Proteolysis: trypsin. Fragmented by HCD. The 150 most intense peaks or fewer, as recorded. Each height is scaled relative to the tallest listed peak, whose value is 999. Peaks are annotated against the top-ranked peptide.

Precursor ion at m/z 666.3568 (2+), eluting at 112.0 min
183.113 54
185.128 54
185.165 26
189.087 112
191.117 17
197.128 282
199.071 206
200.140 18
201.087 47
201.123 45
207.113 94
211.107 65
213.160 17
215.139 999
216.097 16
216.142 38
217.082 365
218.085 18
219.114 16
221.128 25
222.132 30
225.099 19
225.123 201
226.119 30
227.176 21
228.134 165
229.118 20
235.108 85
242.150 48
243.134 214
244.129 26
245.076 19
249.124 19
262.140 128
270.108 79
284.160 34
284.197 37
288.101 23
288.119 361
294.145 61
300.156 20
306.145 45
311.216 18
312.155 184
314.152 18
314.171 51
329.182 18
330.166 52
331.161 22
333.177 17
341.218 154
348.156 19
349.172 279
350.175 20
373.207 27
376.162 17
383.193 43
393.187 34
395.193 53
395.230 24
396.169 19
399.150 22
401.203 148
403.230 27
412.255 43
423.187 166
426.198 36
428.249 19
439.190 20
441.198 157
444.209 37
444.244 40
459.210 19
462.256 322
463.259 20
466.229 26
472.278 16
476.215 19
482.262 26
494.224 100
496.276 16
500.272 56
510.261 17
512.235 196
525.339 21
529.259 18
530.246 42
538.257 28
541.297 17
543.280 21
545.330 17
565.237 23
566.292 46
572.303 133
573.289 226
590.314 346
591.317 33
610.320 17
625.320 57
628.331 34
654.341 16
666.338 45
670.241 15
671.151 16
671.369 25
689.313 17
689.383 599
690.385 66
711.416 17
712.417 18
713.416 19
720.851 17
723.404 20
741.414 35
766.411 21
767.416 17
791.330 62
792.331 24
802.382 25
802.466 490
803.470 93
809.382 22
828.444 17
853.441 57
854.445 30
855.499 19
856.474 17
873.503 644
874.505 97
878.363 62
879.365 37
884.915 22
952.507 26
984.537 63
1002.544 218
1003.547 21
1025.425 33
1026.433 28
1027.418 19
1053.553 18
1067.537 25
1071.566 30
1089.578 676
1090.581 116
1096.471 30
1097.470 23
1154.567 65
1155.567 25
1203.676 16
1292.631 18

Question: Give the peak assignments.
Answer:
262.140 y2+
349.172 y3+
462.256 y4+
590.314 y5+
689.383 y6+
802.466 y7+
873.503 y8+
1002.544 y9+
1089.578 y10+
243.134 b2+
330.166 b3+
459.210 b4+
530.246 b5+
244.129 y2-H2O+
331.161 y3-H2O+
444.244 y4-H2O+
572.303 y5-H2O+
573.289 y5-NH3+
671.369 y6-H2O+
855.499 y8-H2O+
856.474 y8-NH3+
428.249 y8-H2O++
984.537 y9-H2O+
1071.566 y10-H2O+
225.123 b2-H2O+
312.155 b3-H2O+
441.198 b4-H2O+
512.235 b5-H2O+
625.320 b6-H2O+
1053.553 b10-NH3+
215.139 a2+
183.113 internal LS-H2O
185.128 internal AL
185.165 internal LV-CO
189.087 internal SE-CO
199.071 internal SE-H2O
201.087 internal EA
201.123 internal LS
213.160 internal LV
217.082 internal SE
242.150 internal QL
270.108 internal SEA-H2O
284.197 internal ALV
288.119 internal SEA
314.171 internal EAL
329.182 internal QLS
341.218 internal LVQ
401.203 internal LSEA
412.255 internal ALVQ
444.209 internal QLSD
216.142 a2+ 13C
218.085 internal SE 13C
350.175 y3+ 13C
463.259 y4+ 13C
591.317 y5+ 13C
690.385 y6+ 13C
803.470 y7+ 13C
874.505 y8+ 13C
1003.547 y9+ 13C
1090.581 y10+ 13C

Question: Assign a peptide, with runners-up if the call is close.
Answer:
#1 ELSEALVQLSDK (prob. 99%)
Apparently also in the isolation window: LNFSQDHSDVSSLYLDR [z=3] - b2+ 228.134, y3+ 403.230, y4+ 566.292, y6+ 766.411, y7+ 853.441, y8+ 952.507, y9+ 1067.537, y10+ 1154.567